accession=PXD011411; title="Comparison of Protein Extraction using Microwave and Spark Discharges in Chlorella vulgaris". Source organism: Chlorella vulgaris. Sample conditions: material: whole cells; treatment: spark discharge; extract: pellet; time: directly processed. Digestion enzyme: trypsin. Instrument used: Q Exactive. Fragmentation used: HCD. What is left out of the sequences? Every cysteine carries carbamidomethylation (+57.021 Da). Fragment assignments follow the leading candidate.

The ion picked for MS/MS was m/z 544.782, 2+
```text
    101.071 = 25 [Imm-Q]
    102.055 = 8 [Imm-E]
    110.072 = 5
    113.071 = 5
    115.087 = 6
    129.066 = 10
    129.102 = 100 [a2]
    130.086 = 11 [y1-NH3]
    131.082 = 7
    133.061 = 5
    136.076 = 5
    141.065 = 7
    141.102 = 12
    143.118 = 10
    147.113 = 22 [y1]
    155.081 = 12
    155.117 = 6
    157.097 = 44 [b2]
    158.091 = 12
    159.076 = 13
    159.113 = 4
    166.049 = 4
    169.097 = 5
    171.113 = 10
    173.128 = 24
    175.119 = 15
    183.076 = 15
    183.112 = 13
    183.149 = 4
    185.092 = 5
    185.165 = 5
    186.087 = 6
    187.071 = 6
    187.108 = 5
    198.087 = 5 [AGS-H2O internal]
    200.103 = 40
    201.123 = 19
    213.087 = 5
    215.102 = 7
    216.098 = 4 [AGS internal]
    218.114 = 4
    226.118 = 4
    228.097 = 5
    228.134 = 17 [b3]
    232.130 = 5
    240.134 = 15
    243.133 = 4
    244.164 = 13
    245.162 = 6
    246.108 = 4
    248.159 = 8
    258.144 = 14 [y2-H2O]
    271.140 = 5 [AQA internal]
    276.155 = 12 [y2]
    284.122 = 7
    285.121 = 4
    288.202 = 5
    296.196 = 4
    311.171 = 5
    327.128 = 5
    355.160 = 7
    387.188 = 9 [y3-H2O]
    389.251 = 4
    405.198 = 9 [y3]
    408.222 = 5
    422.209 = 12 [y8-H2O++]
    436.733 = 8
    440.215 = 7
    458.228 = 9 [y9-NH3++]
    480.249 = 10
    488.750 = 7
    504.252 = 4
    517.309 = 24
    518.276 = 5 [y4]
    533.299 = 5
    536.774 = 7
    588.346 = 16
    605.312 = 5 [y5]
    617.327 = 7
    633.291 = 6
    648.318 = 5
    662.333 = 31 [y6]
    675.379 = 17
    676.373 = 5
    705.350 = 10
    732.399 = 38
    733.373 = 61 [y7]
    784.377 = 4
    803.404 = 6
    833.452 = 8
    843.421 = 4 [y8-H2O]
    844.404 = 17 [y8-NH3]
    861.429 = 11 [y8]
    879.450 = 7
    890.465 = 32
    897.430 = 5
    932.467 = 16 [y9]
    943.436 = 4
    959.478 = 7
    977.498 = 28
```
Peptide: GVAQAGSLEEK
Chance of being right: 99%
Elemental formula: C45H77N13O18 | Monoisotopic mass: 1087.5510 Da | Bonds covered: 9 of 10 | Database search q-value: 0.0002 | Protein's organism: Chlorella vulgaris | Precursor neutral mass: 1087.549 Da